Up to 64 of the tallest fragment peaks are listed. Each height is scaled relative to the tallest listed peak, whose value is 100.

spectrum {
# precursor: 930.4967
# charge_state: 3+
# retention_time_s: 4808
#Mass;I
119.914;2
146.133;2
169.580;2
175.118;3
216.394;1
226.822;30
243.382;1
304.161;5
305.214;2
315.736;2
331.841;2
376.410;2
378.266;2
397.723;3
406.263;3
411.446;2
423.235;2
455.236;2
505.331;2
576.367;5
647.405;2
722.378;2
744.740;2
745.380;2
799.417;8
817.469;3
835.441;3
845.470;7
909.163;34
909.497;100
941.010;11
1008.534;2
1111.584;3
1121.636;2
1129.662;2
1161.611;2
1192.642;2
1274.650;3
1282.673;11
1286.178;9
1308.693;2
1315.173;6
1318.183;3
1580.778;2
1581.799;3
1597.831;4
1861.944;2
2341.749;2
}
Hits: {"[TMTpro]-TVAAM[Oxidation]DVLAPGIGEIIGGSQREER": "fairly high, 90%"}
Bond coverage: 10 of 23; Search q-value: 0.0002; Precursor neutral mass: 2788.468 Da; Stretches of unproven order: M5-D6, L8-A9, P10-G11, I12-E22
Fragment annotation:
y1: 175.118
y2: 304.161
cleaved tag: 305.214
a1: 378.266
b1: 406.263
b2: 505.331
b3: 576.367
b4: 647.405
y13^2: 722.378
y15^2: 799.417
b6-CH4SO: 845.470
precursor-CH4SO^3: 909.163
precursor-CH4SO^3 isotope: 909.497
y18^2: 941.010
b7: 1008.534
b9: 1192.642
y15: 1597.831

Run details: Protease for the digest: trypsin. Instrument: Orbitrap Fusion Lumos.